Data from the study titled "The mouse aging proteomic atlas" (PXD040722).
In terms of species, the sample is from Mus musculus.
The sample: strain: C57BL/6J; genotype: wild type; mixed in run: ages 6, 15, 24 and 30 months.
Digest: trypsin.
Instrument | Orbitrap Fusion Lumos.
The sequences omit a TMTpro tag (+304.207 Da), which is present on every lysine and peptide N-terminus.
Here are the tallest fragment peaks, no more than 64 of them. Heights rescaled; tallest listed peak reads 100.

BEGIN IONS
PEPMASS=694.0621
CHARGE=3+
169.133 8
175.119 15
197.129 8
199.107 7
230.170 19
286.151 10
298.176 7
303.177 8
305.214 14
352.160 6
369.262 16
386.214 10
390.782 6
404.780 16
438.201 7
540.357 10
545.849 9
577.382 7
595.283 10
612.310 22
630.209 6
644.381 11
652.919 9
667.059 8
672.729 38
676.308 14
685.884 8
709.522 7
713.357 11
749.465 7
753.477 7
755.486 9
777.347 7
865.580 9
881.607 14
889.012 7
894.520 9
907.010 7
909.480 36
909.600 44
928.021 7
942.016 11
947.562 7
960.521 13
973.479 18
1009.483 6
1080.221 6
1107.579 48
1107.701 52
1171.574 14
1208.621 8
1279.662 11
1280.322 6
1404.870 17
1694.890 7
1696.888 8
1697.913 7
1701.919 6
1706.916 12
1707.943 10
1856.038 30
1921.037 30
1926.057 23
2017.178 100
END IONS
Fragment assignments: 175.119 y1 +R, 303.177 y2 +Q, 676.308 y5 +PEM[+15.9949], 973.479 y8 +PVT, 1171.574 y10 +PT, 369.262 b1^2 +K, 404.780 b2^2 +A, 909.600 b3 +T, 1107.701 b5 +PT, 1404.870 b8 +PVT, 286.151 y2-NH3, 386.214 y3-CH4SO, 612.310 y5-CH4SO, 713.357 y6-CH4SO, 909.480 y8-CH4SO, 1107.579 y10-CH4SO, 1208.621 y11-CH4SO, 1279.662 y12-CH4SO, 709.522 a1, 881.607 a3, 672.729 precursor-CH4SO^3, 298.176 internal-TPV, 305.214 cleaved tag
Proposed peptides:
* KATPTPVTPEM[+15.9949]QR - 0.80
* KATPTPVTP[+15.9949]EMQR - 0.20
The fragments leave the site open.